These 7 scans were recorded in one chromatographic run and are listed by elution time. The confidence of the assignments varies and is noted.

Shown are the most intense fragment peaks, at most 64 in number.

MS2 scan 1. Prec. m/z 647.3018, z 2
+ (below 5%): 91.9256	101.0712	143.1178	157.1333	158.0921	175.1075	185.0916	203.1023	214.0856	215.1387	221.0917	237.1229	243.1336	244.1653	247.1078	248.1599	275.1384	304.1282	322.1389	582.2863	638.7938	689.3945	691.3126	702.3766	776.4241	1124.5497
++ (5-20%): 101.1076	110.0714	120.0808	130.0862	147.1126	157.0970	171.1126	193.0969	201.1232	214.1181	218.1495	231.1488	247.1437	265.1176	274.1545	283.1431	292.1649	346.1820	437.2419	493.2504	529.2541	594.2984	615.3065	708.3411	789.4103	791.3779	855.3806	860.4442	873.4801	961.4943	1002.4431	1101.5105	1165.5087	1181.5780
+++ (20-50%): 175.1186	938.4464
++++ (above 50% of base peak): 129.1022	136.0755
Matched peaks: 101.1076 a(1) | 120.0808 immonium F | 136.0755 immonium Y | 158.0921 y(1)-NH3 | 175.1186 y(1) | 274.1545 b(2)-H2O | 275.1384 b(2)-NH3 | 292.1649 b(2) | 346.1820 y(3) | 493.2504 y(4) | 594.2984 y(5) | 615.3065 p-CH4SO++ | 638.7938 p-NH3++ | 691.3126 y(6)-NH3 | 708.3411 y(6) | 791.3779 y(7)-CH4SO | 855.3806 y(7) | 938.4464 y(8)-CH4SO | 1002.4431 y(8) | 1101.5105 y(9)-CH4SO | 1165.5087 y(9)
Assignment: KYFM[Oxidation]NTFGNR (0.90)
Further peaks fit a co-eluting peptide: IGYTASNEQIAK, charge 2, m/z 647.83; its peaks: 147.1126 y(1) | 171.1126 b(2) | 218.1495 y(2) | 702.3766 y(6) | 789.4103 y(7) | 860.4442 y(8) | 961.4943 y(9) | 1124.5497 y(10) | 1181.5780 y(11)

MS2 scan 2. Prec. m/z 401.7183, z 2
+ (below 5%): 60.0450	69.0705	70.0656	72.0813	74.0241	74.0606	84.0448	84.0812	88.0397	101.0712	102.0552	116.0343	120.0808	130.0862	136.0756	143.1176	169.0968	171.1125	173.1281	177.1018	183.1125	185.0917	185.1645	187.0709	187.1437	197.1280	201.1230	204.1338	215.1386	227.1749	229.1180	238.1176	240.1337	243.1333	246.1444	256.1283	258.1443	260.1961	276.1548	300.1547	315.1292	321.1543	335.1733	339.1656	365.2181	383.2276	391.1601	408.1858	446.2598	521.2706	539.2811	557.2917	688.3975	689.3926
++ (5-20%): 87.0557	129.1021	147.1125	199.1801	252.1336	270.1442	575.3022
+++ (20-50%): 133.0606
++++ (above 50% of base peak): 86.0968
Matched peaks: nothing assigned
Assignment: unassigned

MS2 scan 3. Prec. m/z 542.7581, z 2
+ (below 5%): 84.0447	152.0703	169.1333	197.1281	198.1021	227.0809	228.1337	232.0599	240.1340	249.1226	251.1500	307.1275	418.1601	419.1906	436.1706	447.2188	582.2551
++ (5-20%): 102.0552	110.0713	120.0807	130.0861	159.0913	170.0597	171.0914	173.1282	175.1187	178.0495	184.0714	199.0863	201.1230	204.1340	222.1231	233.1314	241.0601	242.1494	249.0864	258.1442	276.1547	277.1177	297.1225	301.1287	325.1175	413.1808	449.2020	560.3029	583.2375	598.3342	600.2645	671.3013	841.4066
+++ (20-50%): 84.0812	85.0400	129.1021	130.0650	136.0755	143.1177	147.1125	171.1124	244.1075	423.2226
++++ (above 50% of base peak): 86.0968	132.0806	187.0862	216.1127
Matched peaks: nothing assigned
Assignment: no reliable match

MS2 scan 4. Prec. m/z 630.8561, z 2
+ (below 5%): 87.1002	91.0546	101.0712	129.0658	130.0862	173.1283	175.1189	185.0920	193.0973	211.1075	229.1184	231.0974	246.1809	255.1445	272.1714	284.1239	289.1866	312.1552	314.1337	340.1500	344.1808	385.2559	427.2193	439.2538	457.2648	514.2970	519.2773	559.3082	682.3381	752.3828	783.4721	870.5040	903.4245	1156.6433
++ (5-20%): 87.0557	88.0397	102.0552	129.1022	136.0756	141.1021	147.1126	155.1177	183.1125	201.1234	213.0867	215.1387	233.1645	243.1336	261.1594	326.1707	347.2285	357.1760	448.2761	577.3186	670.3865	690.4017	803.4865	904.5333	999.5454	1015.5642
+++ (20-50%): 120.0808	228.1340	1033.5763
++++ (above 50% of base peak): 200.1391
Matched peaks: 87.0557 a(1) | 102.0552 immonium E | 136.0756 immonium Y | 175.1189 y(1) | 200.1391 a(2) | 211.1075 b(2)-NH3 | 213.0867 int(ET-H2O) | 215.1387 int(TL) | 228.1340 b(2) | 231.0974 int(ET) | 243.1336 int(LE) | 340.1500 b(3)-NH3 | 357.1760 b(3) | 670.3865 b(6) | 690.4017 y(6) | 803.4865 y(7) | 904.5333 y(8) | 1015.5642 y(9)-H2O | 1033.5763 y(9)
Assignment: NLETLVGYPVR (0.65); something unlisted (0.35)

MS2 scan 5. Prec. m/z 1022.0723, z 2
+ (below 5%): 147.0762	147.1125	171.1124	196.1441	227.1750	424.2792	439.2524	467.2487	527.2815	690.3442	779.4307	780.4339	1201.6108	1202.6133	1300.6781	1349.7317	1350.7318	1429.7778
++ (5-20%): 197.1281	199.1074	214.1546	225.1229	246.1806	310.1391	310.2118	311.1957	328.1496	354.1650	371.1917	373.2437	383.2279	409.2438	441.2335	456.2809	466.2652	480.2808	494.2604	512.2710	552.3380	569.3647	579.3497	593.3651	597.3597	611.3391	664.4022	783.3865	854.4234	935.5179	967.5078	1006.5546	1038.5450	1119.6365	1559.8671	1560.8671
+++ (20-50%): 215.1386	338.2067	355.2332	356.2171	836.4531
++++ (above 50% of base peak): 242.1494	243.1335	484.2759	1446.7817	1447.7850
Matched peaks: 147.1125 y(1) | 215.1386 a(2) | 225.1229 b(2)-H2O | 242.1494 int(AIG) | 243.1335 b(2) | 246.1806 y(2) | 310.1391 int(PTE-H2O) | 328.1496 int(PTE) | 355.2332 int(LAIG) | 371.1917 int(DAIA) | 409.2438 y(3) | 441.2335 int(IPTE) | 466.2652 y(9)-H2O++ | 480.2808 y(4) | 512.2710 int(PTELA) | 593.3651 y(5) | 664.4022 y(6) | 779.4307 y(7) | 836.4531 y(8)
Assignment: ELVQIPTELAIGDAIAYVK (0.90)

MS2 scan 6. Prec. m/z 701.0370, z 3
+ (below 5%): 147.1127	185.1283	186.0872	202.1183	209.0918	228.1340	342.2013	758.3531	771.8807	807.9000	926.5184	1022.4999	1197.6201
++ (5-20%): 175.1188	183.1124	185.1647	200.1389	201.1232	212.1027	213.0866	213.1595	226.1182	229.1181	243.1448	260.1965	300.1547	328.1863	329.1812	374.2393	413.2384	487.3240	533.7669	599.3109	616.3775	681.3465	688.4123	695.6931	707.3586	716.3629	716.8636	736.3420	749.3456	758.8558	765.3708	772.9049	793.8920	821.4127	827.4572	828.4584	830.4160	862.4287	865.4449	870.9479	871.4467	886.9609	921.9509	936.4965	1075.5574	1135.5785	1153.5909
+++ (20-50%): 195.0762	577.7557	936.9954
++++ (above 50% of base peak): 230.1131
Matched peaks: nothing assigned
Assignment: none found

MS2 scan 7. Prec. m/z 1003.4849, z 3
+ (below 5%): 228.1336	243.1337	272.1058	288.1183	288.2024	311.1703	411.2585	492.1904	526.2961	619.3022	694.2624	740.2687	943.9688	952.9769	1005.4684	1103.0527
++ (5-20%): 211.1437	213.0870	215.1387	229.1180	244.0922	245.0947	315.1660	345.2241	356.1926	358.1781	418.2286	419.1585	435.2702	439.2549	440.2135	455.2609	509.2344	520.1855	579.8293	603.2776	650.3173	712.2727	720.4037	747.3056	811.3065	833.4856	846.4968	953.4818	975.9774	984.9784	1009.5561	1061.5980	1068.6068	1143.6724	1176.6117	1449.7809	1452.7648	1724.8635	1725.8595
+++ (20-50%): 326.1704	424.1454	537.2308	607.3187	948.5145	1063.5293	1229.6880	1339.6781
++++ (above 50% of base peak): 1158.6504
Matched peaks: nothing assigned
Assignment: unidentified

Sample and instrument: Sample conditions: organism: SEM1b microbial consortium (Ruminiclostridium thermocellum, Coprothermobacter proteolyticus, Methanothermobacter thermautotrophicus and others); material: cells from culture; medium: spruce cellulose medium; time: 18 h. enzyme=trypsin. Measured on Q Exactive (HCD).